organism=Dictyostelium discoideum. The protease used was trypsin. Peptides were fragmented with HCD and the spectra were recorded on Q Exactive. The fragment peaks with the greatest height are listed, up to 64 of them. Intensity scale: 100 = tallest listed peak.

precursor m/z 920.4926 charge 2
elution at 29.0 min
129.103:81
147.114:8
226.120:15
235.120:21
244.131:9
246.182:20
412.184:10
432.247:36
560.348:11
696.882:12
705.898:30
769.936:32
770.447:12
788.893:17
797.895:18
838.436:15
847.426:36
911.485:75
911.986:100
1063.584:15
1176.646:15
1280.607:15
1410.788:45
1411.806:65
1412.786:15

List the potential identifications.
#1 EGDKPHLQVEFKGEVK, very high, 99%

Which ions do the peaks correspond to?
147.11 is y(1) | 246.18 is y(2) | 432.25 is y(4) | 560.35 is y(5) | 1063.58 is y(9) | 1176.65 is y(10) | 1410.79 is y(12) | 705.90 is y(12)(2+) | 769.94 is y(13)(2+) | 1280.61 is b(11) | 797.90 is b(14)(2+) | 847.43 is b(15)(2+) | 129.10 is y(1)-H2O | 696.88 is y(12)-H2O(2+) | 412.18 is b(4)-H2O | 788.89 is b(14)-H2O(2+) | 838.44 is b(15)-H2O(2+) | 911.49 is prec-H2O(2+) | 911.99 is prec-NH3(2+) | 235.12 is internal-PH | 244.13 is internal-DK

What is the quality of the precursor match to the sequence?
The m/z should be 920.4836 in theory, so the error is +9.8 ppm.